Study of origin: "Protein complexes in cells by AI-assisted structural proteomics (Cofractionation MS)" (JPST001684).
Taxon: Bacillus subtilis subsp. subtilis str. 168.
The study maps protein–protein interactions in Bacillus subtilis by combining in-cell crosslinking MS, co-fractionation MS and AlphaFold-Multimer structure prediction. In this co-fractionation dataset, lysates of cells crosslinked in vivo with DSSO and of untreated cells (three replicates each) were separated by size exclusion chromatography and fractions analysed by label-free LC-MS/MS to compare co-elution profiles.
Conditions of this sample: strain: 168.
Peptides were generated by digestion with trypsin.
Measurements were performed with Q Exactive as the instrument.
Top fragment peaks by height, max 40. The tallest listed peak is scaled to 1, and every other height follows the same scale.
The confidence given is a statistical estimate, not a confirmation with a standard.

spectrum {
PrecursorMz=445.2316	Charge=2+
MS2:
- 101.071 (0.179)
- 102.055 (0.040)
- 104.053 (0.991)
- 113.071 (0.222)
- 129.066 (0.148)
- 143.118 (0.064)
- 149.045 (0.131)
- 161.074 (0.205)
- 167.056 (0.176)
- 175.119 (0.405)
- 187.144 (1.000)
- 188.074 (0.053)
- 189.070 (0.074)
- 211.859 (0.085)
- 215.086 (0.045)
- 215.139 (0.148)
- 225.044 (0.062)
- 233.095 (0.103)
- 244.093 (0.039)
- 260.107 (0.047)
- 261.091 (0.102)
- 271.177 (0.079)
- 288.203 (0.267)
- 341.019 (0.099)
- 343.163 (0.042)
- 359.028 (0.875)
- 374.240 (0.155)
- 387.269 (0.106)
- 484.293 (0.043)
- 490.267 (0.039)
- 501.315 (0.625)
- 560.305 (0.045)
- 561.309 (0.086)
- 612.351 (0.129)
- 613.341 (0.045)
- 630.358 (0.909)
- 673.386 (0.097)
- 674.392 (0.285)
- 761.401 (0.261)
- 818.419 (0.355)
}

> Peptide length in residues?
Residues: 8.

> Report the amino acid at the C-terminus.
Arginine, symbol R.

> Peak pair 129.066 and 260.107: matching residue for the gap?
Gap 131.041: methionine (M), residue mass 131.040.

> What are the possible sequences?
AGMENVLR, high, 99%

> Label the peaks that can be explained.
mz,ion
101.071,a2+
102.055,E immonium
104.053,M immonium
129.066,b2+
161.074,internal GM-CO
175.119,y1+
189.070,internal GM
233.095,internal ME-CO
244.093,internal EN
260.107,b3+
261.091,internal ME
271.177,y2-NH3+
288.203,y2+
343.163,internal ENV
387.269,y3+
484.293,y4-NH3+
501.315,y4+
612.351,y5-H2O+
630.358,y5+
761.401,y6+
818.419,y7+

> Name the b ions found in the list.
b2 and b3.

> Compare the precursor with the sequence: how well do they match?
The error is -0.1 ppm relative to the theoretical m/z of 445.2316.

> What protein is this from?
DNA integrity scanning protein DisA (disA, P37573), residues 29 to 36.